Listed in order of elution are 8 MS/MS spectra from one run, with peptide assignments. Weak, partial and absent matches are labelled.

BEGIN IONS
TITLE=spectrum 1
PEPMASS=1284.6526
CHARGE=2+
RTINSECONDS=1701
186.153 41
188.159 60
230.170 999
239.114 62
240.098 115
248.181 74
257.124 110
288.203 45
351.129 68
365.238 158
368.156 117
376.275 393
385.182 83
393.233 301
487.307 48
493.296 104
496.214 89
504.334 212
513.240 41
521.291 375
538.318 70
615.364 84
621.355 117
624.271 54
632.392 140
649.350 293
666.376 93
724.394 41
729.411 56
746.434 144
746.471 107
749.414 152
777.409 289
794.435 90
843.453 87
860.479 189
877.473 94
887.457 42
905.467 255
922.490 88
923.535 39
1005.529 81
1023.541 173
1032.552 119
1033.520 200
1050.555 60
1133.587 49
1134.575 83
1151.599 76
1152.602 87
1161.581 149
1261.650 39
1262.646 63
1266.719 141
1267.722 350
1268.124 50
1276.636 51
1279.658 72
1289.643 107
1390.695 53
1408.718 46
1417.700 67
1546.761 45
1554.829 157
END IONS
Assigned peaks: 376.275 = y1+ +K[+229.1629], 504.334 = y2+ +Q, 632.392 = y3+ +Q, 746.434 = y4+ +N, 860.479 = y5+ +N, 1023.541 = y6+ +Y, 1151.599 = y7+ +Q, 1279.658 = y8+ +Q, 393.233 = b1+ +[+229.1629]-Y, 521.291 = b2+ +Q, 649.350 = b3+ +Q, 777.409 = b4+ +Q, 905.467 = b5+ +Q, 1033.520 = b6+ +Q, 1161.581 = b7+ +Q, 1289.643 = b8+ +Q, 1417.700 = b9+ +Q, 487.307 = y2-NH3+, 615.364 = y3-NH3+, 729.411 = y4-NH3+, 843.453 = y5-NH3+, 1134.575 = y7-NH3+, 1390.695 = y9-NH3+, 887.457 = b5-H2O+, 365.238 = a1+, 493.296 = a2+, 621.355 = a3+, 749.414 = a4+, 877.473 = a5+, 1005.529 = a6+, 1133.587 = a7+, 1261.650 = a8+, 257.124 = internal QQ, 385.182 = internal QQQ, 513.240 = internal QQQQ, 230.170 = whole tag, 1152.602 = y7+ 13C
Sequence: [+229.1629]-YQQQQQQQQQYNNQQK[+229.1629] (99%)
Modified residues: a TMT 6/10/11-plex tag on the N-terminus and a TMT 6/10/11-plex tag on K16; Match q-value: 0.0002; Neutral mass: 2567.291 Da; Residues whose order the peaks leave open: none

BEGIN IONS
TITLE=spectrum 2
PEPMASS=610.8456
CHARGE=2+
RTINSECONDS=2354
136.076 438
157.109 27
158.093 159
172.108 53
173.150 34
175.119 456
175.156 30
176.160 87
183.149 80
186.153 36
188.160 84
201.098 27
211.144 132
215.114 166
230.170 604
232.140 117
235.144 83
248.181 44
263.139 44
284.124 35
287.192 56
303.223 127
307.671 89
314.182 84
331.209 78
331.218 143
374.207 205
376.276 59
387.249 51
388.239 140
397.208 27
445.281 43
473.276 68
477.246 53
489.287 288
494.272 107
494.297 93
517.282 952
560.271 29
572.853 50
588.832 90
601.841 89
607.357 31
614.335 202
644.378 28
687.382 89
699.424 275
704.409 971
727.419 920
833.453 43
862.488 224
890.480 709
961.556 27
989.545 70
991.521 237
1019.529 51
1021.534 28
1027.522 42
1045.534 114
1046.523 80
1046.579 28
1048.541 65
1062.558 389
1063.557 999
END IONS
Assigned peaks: 175.119 = y1+ +R, 232.140 = y2+ +G, 331.209 = y3+ +V, 494.272 = y4+ +Y, 607.357 = y5+ +L, 704.409 = y6+ +P, 833.453 = y7+ +E, 331.218 = b1+ +[+229.1629]-T, 388.239 = b2+ +G, 517.282 = b3+ +E, 614.335 = b4+ +P, 727.419 = b5+ +L, 890.480 = b6+ +Y, 989.545 = b7+ +V, 1046.579 = b8+ +G, 157.109 = y1-H2O+, 158.093 = y1-NH3+, 215.114 = y2-NH3+, 314.182 = y3-NH3+, 477.246 = y4-NH3+, 687.382 = y6-NH3+, 303.223 = a1+, 489.287 = a3+, 699.424 = a5+, 862.488 = a6+, 961.556 = a7+, 601.841 = p-H2O++, 183.149 = internal PL-CO, 211.144 = internal PL, 235.144 = internal YV-CO, 263.139 = internal YV, 284.124 = internal GEP, 374.207 = internal PLY, 397.208 = internal GEPL, 473.276 = internal PLYV, 136.076 = Imm-Y, 230.170 = whole tag
Sequence: [+229.1629]-TGEPLYVGR (99%)
Modified residues: a TMT 6/10/11-plex tag on the N-terminus; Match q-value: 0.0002; Neutral mass: 1219.677 Da; Residues whose order the peaks leave open: none

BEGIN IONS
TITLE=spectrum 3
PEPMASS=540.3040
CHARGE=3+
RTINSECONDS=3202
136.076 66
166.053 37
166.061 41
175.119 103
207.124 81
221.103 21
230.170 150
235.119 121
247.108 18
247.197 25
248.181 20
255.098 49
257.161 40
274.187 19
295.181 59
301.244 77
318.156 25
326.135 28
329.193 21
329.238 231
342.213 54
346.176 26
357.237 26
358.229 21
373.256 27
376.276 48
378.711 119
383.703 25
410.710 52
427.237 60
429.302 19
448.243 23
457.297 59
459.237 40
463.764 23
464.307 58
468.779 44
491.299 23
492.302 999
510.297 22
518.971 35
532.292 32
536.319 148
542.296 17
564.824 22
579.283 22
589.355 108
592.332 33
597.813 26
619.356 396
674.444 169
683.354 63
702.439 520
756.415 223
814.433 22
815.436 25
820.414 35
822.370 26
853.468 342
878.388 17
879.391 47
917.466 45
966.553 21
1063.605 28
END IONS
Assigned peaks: 175.119 = y1+ +R, 274.187 = y2+ +V, 373.256 = y3+ +V, 536.319 = y4+ +Y, 683.354 = y5+ +M[+15.9949], 820.414 = y6+ +H, 410.710 = y6++, 917.466 = y7+ +P, 459.237 = y7++, 329.238 = b1+ +[+229.1629]-V, 492.302 = b2+ +Y, 589.355 = b3+ +P, 702.439 = b4+ +L, 468.779 = b6++ +PH, 542.296 = b7++ +M[+15.9949], 257.161 = y2-NH3+, 619.356 = y5-CH4SO+, 756.415 = y6-CH4SO+, 378.711 = y6-CH4SO++, 853.468 = y7-CH4SO+, 427.237 = y7-CH4SO++, 966.553 = y8-CH4SO+, 1063.605 = y9-CH4SO+, 301.244 = a1+, 464.307 = a2+, 674.444 = a4+, 518.971 = p-CH4SO+++, 207.124 = internal PH-CO, 235.119 = internal PH, 136.076 = Imm-Y, 230.170 = whole tag
Sequence: [+229.1629]-VYPLPHM[+15.9949]YVVR (99%)
Modified residues: a TMT 6/10/11-plex tag on the N-terminus and oxidation on M7; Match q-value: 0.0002; Neutral mass: 1617.890 Da; Residues whose order the peaks leave open: none

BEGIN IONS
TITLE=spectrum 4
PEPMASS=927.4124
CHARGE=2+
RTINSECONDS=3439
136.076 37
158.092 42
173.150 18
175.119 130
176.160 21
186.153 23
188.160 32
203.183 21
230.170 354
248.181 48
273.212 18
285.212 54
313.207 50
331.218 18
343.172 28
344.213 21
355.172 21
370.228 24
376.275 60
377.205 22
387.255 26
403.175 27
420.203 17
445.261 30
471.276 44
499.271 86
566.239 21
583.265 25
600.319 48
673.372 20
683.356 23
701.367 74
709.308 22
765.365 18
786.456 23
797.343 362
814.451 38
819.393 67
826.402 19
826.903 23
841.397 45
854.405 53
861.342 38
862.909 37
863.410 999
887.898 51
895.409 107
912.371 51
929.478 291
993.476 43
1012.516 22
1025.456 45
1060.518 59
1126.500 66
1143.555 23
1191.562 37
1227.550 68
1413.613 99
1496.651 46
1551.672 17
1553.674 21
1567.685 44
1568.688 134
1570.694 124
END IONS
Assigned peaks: 175.119 = y1+ +R, 420.203 = y4+ +GGM, 583.265 = y5+ +Y, 861.342 = y7+ +M[+15.9949]M, 377.205 = b1+ +[+229.1629]-M[+15.9949], 765.365 = b5+, 993.476 = b7+ +ID, 158.092 = y1-NH3+, 403.175 = y4-NH3+, 566.239 = y5-NH3+, 797.343 = y7-CH4SO+, 912.371 = y8-CH4SO+, 1025.456 = y9-CH4SO+, 1126.500 = y10-CH4SO+, 1227.550 = y11-CH4SO+, 1413.613 = y13-CH4SO+, 370.228 = b2-CH4SO+, 499.271 = b3-CH4SO+, 600.319 = b4-CH4SO+, 701.367 = b5-CH4SO+, 814.451 = b6-CH4SO+, 929.478 = b7-CH4SO+, 895.409 = p-CH4SO++, 136.076 = Imm-Y, 230.170 = whole tag
Sequence: [+229.1629]-M[+15.9949]GETTIDM[+15.9949]MYGGMR (55%) / [+229.1629]-M[+15.9949]GETTIDMM[+15.9949]YGGMR (35%)
The site of the modification is ambiguous.
Neutral mass: 1852.810 Da

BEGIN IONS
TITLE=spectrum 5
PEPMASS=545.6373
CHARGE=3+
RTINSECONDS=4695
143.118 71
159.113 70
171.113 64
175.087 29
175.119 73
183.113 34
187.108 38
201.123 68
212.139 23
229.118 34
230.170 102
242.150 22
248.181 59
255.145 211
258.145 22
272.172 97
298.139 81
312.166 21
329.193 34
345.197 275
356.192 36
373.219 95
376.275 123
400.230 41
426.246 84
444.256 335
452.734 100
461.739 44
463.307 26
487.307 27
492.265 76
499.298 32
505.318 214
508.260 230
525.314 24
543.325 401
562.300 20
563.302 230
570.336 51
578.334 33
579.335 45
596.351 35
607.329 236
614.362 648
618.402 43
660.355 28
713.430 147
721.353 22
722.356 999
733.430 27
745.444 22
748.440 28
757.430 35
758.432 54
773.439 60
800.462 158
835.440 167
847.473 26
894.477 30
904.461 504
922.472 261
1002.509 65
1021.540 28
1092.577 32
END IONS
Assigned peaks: 175.119 = y1+ +R, 272.172 = y2+ +P, 373.219 = y3+ +T, 444.256 = y4+ +A, 543.325 = y5+ +V, 614.362 = y6+ +A, 713.430 = y7+ +V, 800.462 = y8+ +S, 345.197 = b1+ +[+229.1629]-D, 508.260 = b2+ +Y, 607.329 = b3+ +V, 722.356 = b4+ +D, 835.440 = b5+ +I, 922.472 = b6+ +S, 1021.540 = b7+ +V, 1092.577 = b8+ +A, 255.145 = y2-NH3+, 356.192 = y3-NH3+, 426.246 = y4-H2O+, 525.314 = y5-H2O+, 596.351 = y6-H2O+, 904.461 = b6-H2O+, 579.335 = a3+, 894.477 = a6+, 143.118 = internal VA-CO, 159.113 = internal SV-CO, 171.113 = internal VA, 183.113 = internal IS-H2O, 187.108 = internal SV, 201.123 = internal IS, 229.118 = internal DI, 242.150 = internal AVA, 258.145 = internal SVA, 230.170 = whole tag
Sequence: [+229.1629]-DYVDISVAVATPR (99%)
Modified residues: a TMT 6/10/11-plex tag on the N-terminus; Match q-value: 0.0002; Neutral mass: 1633.890 Da; Residues whose order the peaks leave open: none

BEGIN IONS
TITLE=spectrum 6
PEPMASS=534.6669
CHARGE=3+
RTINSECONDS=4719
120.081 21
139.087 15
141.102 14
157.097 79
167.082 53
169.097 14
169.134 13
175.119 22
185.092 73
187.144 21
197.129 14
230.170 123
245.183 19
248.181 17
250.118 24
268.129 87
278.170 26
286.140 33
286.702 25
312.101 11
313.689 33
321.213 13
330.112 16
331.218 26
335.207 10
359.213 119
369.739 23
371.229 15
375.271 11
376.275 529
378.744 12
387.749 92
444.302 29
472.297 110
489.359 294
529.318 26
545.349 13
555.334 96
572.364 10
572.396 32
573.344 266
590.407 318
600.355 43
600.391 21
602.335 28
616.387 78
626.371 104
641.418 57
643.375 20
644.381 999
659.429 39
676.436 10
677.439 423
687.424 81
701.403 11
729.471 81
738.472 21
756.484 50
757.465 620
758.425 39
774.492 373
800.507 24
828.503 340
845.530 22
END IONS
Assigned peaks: 376.275 = y1+ +K[+229.1629], 489.359 = y2+ +I, 245.183 = y2++, 590.407 = y3+ +T, 677.439 = y4+ +S, 774.492 = y5+ +P, 387.749 = y5++, 845.530 = y6+ +A, 359.213 = b1+ +[+229.1629]-E, 472.297 = b2+ +I, 573.344 = b3+ +T, 644.381 = b4+ +A, 757.465 = b5+ +L, 828.503 = b6+ +A, 572.396 = y3-H2O+, 286.702 = y3-H2O++, 659.429 = y4-H2O+, 756.484 = y5-H2O+, 378.744 = y5-H2O++, 555.334 = b3-H2O+, 626.371 = b4-H2O+, 331.218 = a1+, 444.302 = a2+, 545.349 = a3+, 616.387 = a4+, 729.471 = a5+, 800.507 = a6+, 141.102 = internal AP-CO, 157.097 = internal PS-CO, 167.082 = internal PS-H2O, 169.097 = internal AP, 185.092 = internal PS, 268.129 = internal PST-H2O, 286.140 = internal PST, 230.170 = whole tag
Sequence: [+229.1629]-EITALAPSTIK[+229.1629] (99%)
Modified residues: a TMT 6/10/11-plex tag on the N-terminus and a TMT 6/10/11-plex tag on K11; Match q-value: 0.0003; Neutral mass: 1600.979 Da; Residues whose order the peaks leave open: none

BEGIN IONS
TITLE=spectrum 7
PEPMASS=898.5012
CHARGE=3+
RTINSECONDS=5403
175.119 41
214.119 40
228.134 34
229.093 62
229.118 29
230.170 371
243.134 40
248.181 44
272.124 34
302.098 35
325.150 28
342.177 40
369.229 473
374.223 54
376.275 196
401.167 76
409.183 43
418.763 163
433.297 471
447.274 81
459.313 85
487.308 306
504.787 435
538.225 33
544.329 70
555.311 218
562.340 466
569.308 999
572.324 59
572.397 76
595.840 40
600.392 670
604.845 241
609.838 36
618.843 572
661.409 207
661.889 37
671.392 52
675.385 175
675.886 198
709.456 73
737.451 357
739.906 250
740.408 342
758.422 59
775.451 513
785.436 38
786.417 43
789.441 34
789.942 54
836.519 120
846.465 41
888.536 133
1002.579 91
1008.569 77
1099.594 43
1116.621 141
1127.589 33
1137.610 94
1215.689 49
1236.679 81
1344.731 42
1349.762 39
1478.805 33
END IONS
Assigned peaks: 376.275 = y1+ +K[+229.1629], 433.297 = y2+ +G, 562.340 = y3+ +E, 661.409 = y4+ +V, 775.451 = y5+ +N, 888.536 = y6+ +I, 1002.579 = y7+ +N, 1116.621 = y8+ +N, 1215.689 = y9+ +V, 1344.731 = y10+ +E, 374.223 = b2+ +[+229.1629]-SG, 487.308 = b3+ +L, 600.392 = b4+ +I, 737.451 = b5+ +H, 369.229 = b5++, 836.519 = b6+ +V, 418.763 = b6++, 447.274 = b7++ +G, 1008.569 = b8+ +D, 504.787 = b8++, 1137.610 = b9+ +E, 569.308 = b9++, 1236.679 = b10+ +V, 618.843 = b10++, 1349.762 = b11+ +I, 675.385 = b11++, 1478.805 = b12+ +E, 739.906 = b12++, 789.441 = b13++ +V, 846.465 = b14++ +N, 544.329 = y3-H2O+, 758.422 = y5-NH3+, 1099.594 = y8-NH3+, 609.838 = b10-H2O++, 459.313 = a3+, 572.397 = a4+, 709.456 = a5+, 214.119 = internal VN, 228.134 = internal NI, 229.093 = internal NN, 229.118 = internal EV, 243.134 = internal IE, 272.124 = internal VGD, 302.098 = internal GDE, 342.177 = internal NNI, 401.167 = internal VGDE, 409.183 = internal HVGD, 230.170 = whole tag, 675.886 = b11++ 13C, 740.408 = b12++ 13C, 789.942 = b13++ 13C
Sequence: [+229.1629]-SGLIHVGDEVIEVNNINVEGK[+229.1629] (99%)
Modified residues: a TMT 6/10/11-plex tag on the N-terminus and a TMT 6/10/11-plex tag on K21; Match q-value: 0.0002; Neutral mass: 2692.482 Da; Residues whose order the peaks leave open: S1-G2

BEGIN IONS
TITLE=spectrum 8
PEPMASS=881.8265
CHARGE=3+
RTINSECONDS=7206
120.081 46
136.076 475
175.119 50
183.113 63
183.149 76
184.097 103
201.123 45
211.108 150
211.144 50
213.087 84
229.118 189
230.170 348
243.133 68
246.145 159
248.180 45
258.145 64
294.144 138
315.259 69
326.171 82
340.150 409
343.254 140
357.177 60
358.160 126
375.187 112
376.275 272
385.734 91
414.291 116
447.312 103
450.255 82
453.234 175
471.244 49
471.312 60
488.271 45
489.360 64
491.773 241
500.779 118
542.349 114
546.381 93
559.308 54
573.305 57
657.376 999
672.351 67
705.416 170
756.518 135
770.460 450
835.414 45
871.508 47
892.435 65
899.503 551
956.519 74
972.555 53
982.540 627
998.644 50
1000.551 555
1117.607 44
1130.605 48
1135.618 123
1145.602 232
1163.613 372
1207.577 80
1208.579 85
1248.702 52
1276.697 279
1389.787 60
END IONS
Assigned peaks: 376.275 = y1+ +K[+229.1629], 447.312 = y2+ +A, 546.381 = y3+ +V, 756.518 = y5+ +PI, 998.644 = y7+ +IE, 672.351 = b4+, 835.414 = b5+ +Y, 892.435 = b6+ +G, 1207.577 = b9+ +LSD, 1163.613 = y19-NH3++, 136.076 = Imm-Y, 230.170 = whole tag, 1208.579 = b9+ 13C
Sequence: [+229.1629]-AENQYGLSDPLDIIEPIVAK[+229.1629] (90%)
Modified residues: a TMT 6/10/11-plex tag on the N-terminus and a TMT 6/10/11-plex tag on K20; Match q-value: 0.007; Neutral mass: 2642.458 Da; Residues whose order the peaks leave open: A1-Q4, L7-D9, P10-I13, I14-E15, P16-I17

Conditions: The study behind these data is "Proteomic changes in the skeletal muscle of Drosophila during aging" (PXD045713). The sample was taken from Drosophila melanogaster. Recorded for this sample: run type: fraction series; strain: w1118; material: thorax (skeletal muscle), male; mixed conditions: age 1 week and 8 weeks; fraction: 14. Proteins were subjected to digestion with trypsin. Run on Orbitrap Fusion, fragmented with HCD.